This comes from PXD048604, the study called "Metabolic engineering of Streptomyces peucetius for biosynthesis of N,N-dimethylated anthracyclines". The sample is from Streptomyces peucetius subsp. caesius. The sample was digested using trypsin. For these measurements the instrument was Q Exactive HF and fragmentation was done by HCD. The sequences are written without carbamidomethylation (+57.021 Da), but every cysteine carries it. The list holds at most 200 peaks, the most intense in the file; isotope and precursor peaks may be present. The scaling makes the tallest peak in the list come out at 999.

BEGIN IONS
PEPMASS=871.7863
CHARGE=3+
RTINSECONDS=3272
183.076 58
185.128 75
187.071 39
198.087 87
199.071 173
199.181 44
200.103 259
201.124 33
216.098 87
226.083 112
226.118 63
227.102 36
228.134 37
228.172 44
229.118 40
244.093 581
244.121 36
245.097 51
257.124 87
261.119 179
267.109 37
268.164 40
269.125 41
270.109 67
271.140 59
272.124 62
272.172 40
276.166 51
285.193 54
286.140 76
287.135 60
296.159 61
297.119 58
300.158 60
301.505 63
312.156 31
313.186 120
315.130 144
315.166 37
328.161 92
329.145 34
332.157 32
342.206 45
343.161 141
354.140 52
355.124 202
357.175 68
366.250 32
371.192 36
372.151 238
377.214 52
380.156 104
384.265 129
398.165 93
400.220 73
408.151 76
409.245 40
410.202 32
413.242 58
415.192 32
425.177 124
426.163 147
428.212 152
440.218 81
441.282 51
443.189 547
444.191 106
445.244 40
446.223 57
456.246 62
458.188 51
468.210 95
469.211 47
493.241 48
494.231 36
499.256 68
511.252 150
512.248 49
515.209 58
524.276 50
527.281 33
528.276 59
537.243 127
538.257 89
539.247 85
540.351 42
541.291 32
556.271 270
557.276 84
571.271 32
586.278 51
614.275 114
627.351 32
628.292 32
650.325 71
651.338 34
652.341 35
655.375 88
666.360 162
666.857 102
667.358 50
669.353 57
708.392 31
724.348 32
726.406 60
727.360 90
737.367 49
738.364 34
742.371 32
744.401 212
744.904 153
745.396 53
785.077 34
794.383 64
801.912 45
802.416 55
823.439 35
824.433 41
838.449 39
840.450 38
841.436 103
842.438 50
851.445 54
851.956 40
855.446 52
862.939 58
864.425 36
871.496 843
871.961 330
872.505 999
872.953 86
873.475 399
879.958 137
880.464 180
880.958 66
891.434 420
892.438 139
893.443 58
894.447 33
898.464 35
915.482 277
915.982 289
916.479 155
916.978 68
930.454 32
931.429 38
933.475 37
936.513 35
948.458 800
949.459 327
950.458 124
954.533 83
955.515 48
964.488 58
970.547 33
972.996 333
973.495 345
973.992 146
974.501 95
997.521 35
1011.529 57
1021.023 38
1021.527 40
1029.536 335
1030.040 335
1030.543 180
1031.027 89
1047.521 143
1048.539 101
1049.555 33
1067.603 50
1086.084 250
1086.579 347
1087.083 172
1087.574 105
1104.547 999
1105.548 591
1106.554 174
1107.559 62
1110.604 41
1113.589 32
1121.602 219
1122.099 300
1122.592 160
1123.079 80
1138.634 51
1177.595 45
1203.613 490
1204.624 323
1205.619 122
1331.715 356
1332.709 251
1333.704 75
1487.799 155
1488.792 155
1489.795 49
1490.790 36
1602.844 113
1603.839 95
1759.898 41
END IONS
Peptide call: DGAQALIDAGVDGVKVGVGPGSICTTR
Estimated confidence: near certain, 99%
Modified residues: only the fixed ones
Monoisotopic mass: 2612.3228 Da
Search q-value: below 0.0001
From protein: Inosine-5'-monophosphate dehydrogenase (guaB, A0ABY6IA49)
Residues: 287-313
Species: Streptomyces peucetius
Precursor neutral mass: 2612.337 Da
Assignments: 185.128 (int AL), 187.071 (int DA), 200.103 (int AQ), 201.124 (int SI), 216.098 (a3), 226.083 (b3-H2O), 228.134 (int AGV), 228.172 (int VK), 229.118 (int ID), 244.093 (b3), 245.097 (b3 13C), 257.124 (int GAQ), 269.125 (y4²⁺), 271.140 (int AQA), 272.124 (int GVD), 276.166 (y2), 285.193 (int GVK), 300.158 (int IDA), 313.186 (int QAL), 328.161 (int GAQA), 329.145 (int GVDG), 343.161 (int DAGV), 354.140 (b4-H2O), 355.124 (b4-NH3), 357.175 (int IDAG), 371.192 (int VDGV), 372.151 (b4), 377.214 (y3), 400.220 (int DGVK), 413.242 (int ALID), 415.192 (a5), 425.177 (b5-H2O), 426.163 (b5-NH3), 443.189 (b5), 444.191 (b5 13C), 446.223 (y8²⁺), 524.276 (y10²⁺), 528.276 (a6), 537.243 (y4), 538.257 (b6-H2O), 539.247 (b6-NH3), 556.271 (b6), 557.276 (b6 13C), 650.325 (y5), 651.338 (b7-H2O), 652.341 (b7-NH3), 666.360 (y13²⁺), 666.857 (y13²⁺ 13C), 667.358 (y13²⁺ 13C2), 669.353 (b7), 737.367 (y6), 738.364 (y6 13C), 744.401 (y15²⁺), 744.904 (y15²⁺ 13C), 794.383 (y7), 801.912 (y16²⁺), 802.416 (y16²⁺ 13C), 824.433 (b18-H2O²⁺), 851.445 (y17²⁺), 879.958 (y18²⁺), 880.464 (y18²⁺ 13C), 880.958 (y18²⁺ 13C2), 891.434 (y8), 892.438 (y8 13C), 893.443 (y8 13C2), 894.447 (y8 13C3), 915.482 (y19²⁺), 915.982 (y19²⁺ 13C), 916.479 (y19²⁺ 13C2), 916.978 (y19²⁺ 13C3), 930.454 (y9-H2O), 931.429 (y9-NH3), 948.458 (y9), 949.459 (y9 13C), 950.458 (y9 13C2), 964.488 (y20-NH3²⁺), 972.996 (y20²⁺), 973.495 (y20²⁺ 13C), 973.992 (y20²⁺ 13C2), 974.501 (y20²⁺ 13C3), 1011.529 (b11), 1021.023 (y21-NH3²⁺), 1021.527 (y21-NH3²⁺ 13C), 1029.536 (y21²⁺), 1030.040 (y21²⁺ 13C), 1030.543 (y21²⁺ 13C2), 1047.521 (y10), 1086.084 (y22²⁺), 1086.579 (y22²⁺ 13C), 1087.083 (y22²⁺ 13C2), 1104.547 (y11), 1105.548 (y11 13C), 1106.554 (y11 13C2), 1107.559 (y11 13C3), 1121.602 (y23²⁺), 1122.099 (y23²⁺ 13C), 1122.592 (y23²⁺ 13C2), 1203.613 (y12), 1204.624 (y12 13C), 1205.619 (y12 13C2), 1331.715 (y13), 1332.709 (y13 13C), 1333.704 (y13 13C2), 1487.799 (y15), 1488.792 (y15 13C), 1489.795 (y15 13C2), 1490.790 (y15 13C3), 1602.844 (y16), 1603.839 (y16 13C)